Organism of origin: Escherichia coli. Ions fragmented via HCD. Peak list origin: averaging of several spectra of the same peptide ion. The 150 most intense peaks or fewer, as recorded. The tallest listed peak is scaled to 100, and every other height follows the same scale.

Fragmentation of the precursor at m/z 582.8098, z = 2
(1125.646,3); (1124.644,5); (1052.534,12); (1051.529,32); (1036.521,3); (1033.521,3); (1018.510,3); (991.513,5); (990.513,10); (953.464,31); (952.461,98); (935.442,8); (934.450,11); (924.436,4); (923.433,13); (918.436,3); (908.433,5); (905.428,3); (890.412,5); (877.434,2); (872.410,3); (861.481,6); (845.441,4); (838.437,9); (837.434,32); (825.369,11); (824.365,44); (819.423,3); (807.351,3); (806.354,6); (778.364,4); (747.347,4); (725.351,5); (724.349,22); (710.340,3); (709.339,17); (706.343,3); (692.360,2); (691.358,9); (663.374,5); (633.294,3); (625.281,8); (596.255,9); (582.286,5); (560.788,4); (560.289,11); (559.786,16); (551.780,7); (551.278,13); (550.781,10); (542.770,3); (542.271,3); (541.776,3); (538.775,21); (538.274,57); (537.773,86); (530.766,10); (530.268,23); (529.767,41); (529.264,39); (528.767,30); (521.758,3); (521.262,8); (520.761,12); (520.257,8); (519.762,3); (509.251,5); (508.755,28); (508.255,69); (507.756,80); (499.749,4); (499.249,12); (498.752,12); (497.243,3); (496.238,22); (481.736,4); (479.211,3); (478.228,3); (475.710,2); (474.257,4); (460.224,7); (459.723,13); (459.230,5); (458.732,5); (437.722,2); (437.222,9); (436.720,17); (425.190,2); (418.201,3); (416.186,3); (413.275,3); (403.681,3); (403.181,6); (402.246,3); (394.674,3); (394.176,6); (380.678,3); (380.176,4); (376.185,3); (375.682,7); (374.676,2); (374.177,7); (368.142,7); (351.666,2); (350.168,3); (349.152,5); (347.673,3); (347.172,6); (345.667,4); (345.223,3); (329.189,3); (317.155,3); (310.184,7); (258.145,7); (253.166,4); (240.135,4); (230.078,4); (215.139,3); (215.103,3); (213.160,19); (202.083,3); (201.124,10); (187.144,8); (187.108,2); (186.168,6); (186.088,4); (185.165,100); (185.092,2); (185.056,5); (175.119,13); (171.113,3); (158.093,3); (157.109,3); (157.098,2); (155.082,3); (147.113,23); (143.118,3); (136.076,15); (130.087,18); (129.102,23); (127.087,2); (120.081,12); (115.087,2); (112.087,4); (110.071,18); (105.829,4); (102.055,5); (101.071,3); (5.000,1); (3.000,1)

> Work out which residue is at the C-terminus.
K, lysine.

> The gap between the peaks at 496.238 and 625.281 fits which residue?
The peaks are 129.043 apart, matching glutamate (E) with residue mass 129.043.

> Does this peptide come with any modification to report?
Yes. On the peptide: a sodium ion in place of a proton on E9.

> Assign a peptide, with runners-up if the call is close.
LVDIVEPTEK with a sodium ion in place of a proton (+21.982 Da); the site is not settled [99%]

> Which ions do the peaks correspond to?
{"147.113": "y1", "496.238": "y4", "625.281": "y5", "724.349": "y6", "837.434": "y7", "952.461": "y8", "1051.529": "y9", "213.160": "b2", "1018.510": "b9", "129.102": "y1-H2O", "130.087": "y1-NH3", "478.228": "y4-H2O", "479.211": "y4-NH3", "706.343": "y6-H2O", "819.423": "y7-H2O", "934.450": "y8-H2O", "1033.521": "y9-H2O", "185.165": "a2", "990.513": "a9", "102.055": "immonium E", "186.168": "a2 iso1", "497.243": "y4 iso1", "725.351": "y6 iso1", "838.437": "y7 iso1", "935.442": "y8-H2O iso1", "953.464": "y8 iso1", "991.513": "a9 iso1", "1052.534": "y9 iso1"}

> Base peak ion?
For m/z 185.165, the assignment is a2: the first 2 residues (LV), charge 1+, minus CO.